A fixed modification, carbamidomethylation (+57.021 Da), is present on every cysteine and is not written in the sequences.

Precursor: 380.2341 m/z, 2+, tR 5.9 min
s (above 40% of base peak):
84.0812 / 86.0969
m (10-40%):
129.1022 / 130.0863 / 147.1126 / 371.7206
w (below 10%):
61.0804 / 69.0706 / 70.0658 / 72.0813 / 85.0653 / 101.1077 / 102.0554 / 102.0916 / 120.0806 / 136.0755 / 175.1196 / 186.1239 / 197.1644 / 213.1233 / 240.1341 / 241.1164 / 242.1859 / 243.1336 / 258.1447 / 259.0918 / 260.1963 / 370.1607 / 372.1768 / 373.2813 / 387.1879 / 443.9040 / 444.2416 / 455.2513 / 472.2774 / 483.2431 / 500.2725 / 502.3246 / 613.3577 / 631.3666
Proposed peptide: GSIEILK (35%); else SGLELLK (25%)
The fragments do not clearly separate these candidates.
Observed mass: 758.454 Da
Annotated peaks (top candidate):
84.08  immonium K-NH3
86.10  immonium L/I
129.10  y1-H2O
147.11  y1
130.09  y1-NH3
371.72  prec-NH3++
260.20  y2
500.27  b5
101.11  immonium K
240.13  b3-H2O
502.32  y4
258.14  b3
373.28  y3
387.19  b4
242.19  y2-H2O
472.28  a5
102.06  immonium E
613.36  b6

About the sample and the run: The sample derives from Homo sapiens. WRNIP1 was immunoprecipitated from human clear cell renal cell carcinoma 786-O cells, treated with the proteasome inhibitor MG132, to identify its binding partners by mass spectrometry. The sample: strain: 786-O; material: cell lysate immunoprecipitate; health: clear cell renal cell carcinoma; treatment: MG132; time: 6 h; extract: anti-WRNIP1 immunoprecipitation. The digesting enzyme was trypsin. Instrument: Q Exactive HF; fragmentation: HCD.